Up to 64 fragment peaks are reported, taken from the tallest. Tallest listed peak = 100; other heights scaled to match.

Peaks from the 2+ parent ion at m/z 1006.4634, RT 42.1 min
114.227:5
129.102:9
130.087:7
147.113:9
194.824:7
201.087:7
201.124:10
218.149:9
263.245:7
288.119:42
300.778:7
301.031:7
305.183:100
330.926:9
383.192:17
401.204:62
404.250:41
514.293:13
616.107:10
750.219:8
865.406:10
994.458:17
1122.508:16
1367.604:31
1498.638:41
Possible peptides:
1. ISEAIMNMQEN[Deamidated]SMQVSAK - 55%
2. ISEAIMNMQENSMQ[Deamidated]VSAK - 45%
These differ only in where the modification sits.
Protein: Glypican-6 (GPC6, Q9Y625)
Residues: 319-336
Taxon: Homo sapiens
Measured neutral mass: 2010.912 Da
Ions assigned for the leading candidate:
| m/z | ion |
|---|---|
| 147.113 | y1+ |
| 218.149 | y2+ |
| 305.183 | y3+ |
| 404.250 | y4+ |
| 865.406 | y8+ |
| 994.458 | y9+ |
| 1122.508 | y10+ |
| 1367.604 | y12+ |
| 1498.638 | y13+ |
| 201.124 | b2+ |
| 401.204 | b4+ |
| 514.293 | b5+ |
| 129.102 | y1-H2O+ |
| 130.087 | y1-NH3+ |
| 383.192 | b4-H2O+ |
| 201.087 | internal EA |
| 288.119 | internal SEA |

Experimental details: The origin of the sample is Homo sapiens. Protease for the digest: trypsin. Fragmentation was carried out by HCD.